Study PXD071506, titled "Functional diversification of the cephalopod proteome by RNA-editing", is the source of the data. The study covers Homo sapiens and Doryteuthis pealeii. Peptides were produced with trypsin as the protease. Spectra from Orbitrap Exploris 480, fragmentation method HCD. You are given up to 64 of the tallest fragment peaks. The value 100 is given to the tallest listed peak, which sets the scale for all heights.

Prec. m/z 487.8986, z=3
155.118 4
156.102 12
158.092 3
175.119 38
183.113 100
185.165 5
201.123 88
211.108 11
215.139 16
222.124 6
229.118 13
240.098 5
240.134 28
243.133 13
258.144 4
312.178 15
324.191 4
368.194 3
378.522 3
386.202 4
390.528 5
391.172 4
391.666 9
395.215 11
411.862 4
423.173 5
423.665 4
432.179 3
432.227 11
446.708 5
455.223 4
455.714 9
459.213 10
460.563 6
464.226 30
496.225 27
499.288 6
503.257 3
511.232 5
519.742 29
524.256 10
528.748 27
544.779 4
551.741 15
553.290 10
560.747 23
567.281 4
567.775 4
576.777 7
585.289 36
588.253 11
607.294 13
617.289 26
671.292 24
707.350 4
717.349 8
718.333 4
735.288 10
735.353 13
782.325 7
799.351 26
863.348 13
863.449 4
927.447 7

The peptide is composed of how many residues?
Residue count: 11.

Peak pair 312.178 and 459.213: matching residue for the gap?
Here the gap is 147.035, a match for methionine (M) with oxidation with its residue mass of 147.035.

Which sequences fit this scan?
1) EVLEKQM(+15.99)EM(+15.99)HR - 99%

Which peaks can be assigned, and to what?
  158.092 y1-NH3
  175.119 y1
  201.123 a2
  211.108 b2-H2O
  229.118 b2
  312.178 y2
  324.191 b3-H2O
  368.194 internal EKQ-H2O
  386.202 internal EKQ
  395.215 y3-CH4SO
  411.862 y9+++
  423.173 y6-H2O++
  423.665 y6-NH3++
  432.179 y6++
  459.213 y3
  464.226 y7-CH4SO++
  496.225 y7++
  499.288 internal LEKQ
  524.256 y4-CH4SO
  528.748 y8-CH4SO++
  551.741 y8-H2O++
  560.747 y8++
  585.289 y9-CH4SO++
  588.253 y4
  617.289 y9++
  671.292 y5-CH4SO
  735.288 y5
  799.351 y6-CH4SO
  863.348 y6
  927.447 y7-CH4SO